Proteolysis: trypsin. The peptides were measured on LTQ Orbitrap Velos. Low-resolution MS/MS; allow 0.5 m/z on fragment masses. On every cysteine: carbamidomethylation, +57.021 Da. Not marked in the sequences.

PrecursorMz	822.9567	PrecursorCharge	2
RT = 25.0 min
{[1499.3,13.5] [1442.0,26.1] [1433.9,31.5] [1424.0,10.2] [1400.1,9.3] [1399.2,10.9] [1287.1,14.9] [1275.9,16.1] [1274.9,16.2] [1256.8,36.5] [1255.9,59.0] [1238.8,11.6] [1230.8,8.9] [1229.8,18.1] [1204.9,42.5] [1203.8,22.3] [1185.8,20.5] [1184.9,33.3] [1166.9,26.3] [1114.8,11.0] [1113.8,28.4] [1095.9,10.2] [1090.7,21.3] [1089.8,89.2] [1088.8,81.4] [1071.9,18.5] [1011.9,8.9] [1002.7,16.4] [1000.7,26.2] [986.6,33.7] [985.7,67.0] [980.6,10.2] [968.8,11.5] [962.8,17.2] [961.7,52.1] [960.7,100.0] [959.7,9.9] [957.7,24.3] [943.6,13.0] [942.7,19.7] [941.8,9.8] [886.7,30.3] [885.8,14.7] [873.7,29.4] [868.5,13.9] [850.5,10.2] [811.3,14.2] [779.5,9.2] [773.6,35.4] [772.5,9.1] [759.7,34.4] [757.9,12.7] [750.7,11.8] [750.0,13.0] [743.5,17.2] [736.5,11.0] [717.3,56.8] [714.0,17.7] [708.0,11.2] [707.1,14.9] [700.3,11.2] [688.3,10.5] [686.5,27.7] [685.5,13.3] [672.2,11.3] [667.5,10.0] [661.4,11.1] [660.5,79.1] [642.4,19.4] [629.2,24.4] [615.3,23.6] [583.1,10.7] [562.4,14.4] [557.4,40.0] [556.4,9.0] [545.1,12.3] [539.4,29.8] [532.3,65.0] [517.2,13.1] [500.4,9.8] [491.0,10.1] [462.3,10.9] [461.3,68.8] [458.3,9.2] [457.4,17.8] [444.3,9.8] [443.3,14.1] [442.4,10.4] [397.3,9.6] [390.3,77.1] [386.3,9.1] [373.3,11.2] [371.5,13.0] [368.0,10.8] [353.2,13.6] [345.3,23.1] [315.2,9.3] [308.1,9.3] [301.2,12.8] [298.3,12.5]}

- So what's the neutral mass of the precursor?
  Applying (m/z − 1.00728) × 2 yields 1643.899 Da.

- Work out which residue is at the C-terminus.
  That is lysine (K).

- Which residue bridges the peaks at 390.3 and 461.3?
  The two peaks differ by 71.0; this matches alanine (A), residue mass 71.0.

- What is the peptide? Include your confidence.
  VLSAADKSNVKAAWGK
Posterior probability: 0.99
Also possible: none

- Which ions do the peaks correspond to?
  y9 (960.7), y10 (1088.8), y6 (660.5), y3 (390.3), y4 (461.3), b10 (985.7), y5 (532.3), b13 (1255.9), y14^2 (717.3), y9 iso1 (961.7), b6 (557.4), b13 iso1 (1256.8), y15^2 (773.6), y7 (759.7), b10 iso1 (986.6), b12 (1184.9), b9 (886.7), b6-H2O (539.4), y8 (873.7), b11 (1113.8), b12-H2O (1166.9), b14 (1442.0), y11 (1203.8), b12 iso1 (1185.8), y9-H2O (942.7), y12 (1274.9), y12 iso1 (1275.9), y4-H2O (443.3), b9-H2O (868.5), b4-H2O (353.2), b7 (685.5), b4 (371.5), y9-H2O iso1 (943.6), y10^2 (545.1), b13-NH3 (1238.8), y3-NH3 (373.3), y6 iso1 (661.4), b11 iso1 (1114.8), y4 iso1 (462.3), b5 (442.4), b14-H2O (1424.0), b7-H2O (667.5), b8 (772.5)

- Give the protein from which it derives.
  Hemoglobin subunit alpha-1/2 (P68240), residues 2 to 17 (not unique: other genes encoding it, 4).